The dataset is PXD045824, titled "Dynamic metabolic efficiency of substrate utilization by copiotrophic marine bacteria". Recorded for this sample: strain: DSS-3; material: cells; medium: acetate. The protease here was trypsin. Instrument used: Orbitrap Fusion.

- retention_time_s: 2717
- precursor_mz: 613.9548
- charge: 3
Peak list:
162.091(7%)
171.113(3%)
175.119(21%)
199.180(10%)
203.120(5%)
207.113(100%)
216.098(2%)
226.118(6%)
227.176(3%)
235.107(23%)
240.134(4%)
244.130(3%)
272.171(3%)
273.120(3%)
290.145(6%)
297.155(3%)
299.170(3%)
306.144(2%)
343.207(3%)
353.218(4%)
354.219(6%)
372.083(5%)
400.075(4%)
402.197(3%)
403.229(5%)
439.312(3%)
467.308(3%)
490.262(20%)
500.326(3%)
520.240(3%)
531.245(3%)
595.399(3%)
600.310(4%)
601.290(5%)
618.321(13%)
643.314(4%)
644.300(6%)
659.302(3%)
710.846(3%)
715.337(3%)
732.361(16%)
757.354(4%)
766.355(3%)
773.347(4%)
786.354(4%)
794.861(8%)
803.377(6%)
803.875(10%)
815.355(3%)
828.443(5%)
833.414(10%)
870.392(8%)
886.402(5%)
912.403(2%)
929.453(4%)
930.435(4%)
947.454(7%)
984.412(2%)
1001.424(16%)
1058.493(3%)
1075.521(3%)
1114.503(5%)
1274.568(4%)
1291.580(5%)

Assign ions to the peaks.
207.113 is a(2) | 235.107 is b(2) | 175.119 is y(1) | 490.262 is y(4) | 732.361 is y(6) | 618.321 is y(5) | 803.875 is y(14)^2 isotope | 833.414 is y(7) | 794.861 is y(14)-NH3^2 | 947.454 is y(8) | 290.145 is y(2) | 803.377 is y(14)^2 | 1291.580 is y(11) | 601.290 is y(5)-NH3 | 403.229 is y(3) | 1274.568 is y(11)-NH3 | 600.310 is y(5)-H2O | 930.435 is y(8)-NH3 | 273.120 is y(2)-NH3 | 715.337 is y(6)-NH3 | 1075.521 is y(9) | 244.130 is DK internal | 402.197 is ADKS internal | 1058.493 is y(9)-NH3 | 216.098 is NT internal | 306.144 is b(3)

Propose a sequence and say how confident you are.
  SFADKSEQNTNQSLDR - very high, 99%

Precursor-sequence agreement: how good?
Error +1.7 ppm vs. calculated m/z 613.9538.